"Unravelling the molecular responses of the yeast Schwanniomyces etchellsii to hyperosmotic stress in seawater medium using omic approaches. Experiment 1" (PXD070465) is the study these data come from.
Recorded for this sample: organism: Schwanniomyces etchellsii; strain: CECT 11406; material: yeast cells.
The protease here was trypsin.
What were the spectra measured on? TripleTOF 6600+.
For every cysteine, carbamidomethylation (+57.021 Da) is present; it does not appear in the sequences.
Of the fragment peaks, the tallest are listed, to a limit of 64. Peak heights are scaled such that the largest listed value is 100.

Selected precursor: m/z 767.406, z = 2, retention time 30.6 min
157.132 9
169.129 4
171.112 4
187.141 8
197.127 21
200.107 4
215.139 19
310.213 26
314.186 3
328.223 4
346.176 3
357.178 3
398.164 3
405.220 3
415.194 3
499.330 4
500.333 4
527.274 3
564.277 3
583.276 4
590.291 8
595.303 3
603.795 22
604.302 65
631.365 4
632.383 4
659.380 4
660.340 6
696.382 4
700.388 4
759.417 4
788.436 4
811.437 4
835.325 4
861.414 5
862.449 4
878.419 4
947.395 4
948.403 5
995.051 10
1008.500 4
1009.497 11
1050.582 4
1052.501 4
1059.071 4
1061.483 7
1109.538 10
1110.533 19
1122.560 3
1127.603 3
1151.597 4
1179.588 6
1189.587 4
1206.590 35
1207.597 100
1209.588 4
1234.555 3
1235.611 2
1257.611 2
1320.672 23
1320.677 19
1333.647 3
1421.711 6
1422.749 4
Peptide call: ITLPTFDDEELIK [99%]
Modified residues: none | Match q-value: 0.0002 | Stretches of unproven order: I1-T2, T5-F6, E9-K13
Assigned peaks: b2-18 (197.127), b2 (215.139), b3-18 (310.213), b3 (328.223), internal-PTF (346.176), y10^2 (603.795), y5 (631.365), y11^2 (660.340), y7 (861.414), y9 (1109.538), y10 (1206.590)